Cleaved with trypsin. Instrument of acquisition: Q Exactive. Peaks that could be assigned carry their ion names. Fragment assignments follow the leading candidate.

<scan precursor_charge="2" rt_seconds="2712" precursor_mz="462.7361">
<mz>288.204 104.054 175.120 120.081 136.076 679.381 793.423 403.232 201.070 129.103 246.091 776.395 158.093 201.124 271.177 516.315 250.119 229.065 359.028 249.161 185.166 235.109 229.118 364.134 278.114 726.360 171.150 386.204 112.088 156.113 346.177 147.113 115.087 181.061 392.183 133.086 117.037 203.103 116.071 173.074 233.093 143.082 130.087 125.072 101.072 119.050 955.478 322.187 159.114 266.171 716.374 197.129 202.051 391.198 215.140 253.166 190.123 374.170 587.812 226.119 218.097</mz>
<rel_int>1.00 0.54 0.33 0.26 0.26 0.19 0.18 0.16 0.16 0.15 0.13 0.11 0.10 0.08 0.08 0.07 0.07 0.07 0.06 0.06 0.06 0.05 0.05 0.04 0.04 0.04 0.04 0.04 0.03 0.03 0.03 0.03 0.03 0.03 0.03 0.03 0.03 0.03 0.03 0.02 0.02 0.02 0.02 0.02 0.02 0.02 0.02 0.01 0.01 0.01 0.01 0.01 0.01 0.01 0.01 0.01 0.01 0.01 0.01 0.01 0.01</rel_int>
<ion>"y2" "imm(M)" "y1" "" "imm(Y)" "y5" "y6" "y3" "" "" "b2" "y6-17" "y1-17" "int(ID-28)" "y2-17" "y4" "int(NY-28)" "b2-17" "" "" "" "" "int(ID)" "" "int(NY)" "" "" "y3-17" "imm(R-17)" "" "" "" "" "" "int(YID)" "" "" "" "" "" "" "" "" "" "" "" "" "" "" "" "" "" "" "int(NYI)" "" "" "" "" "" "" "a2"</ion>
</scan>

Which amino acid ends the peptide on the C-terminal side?
R, arginine.

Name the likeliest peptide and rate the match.
MNYIDLR
Match confidence: 99%
Alternatives: none

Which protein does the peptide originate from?
Aromatic amino acid beta-eliminating lyase/threonine aldolase domain-containing protein (HMPREF9195_01943, A0AA87NLP0, Treponema medium), residues 1 to 7.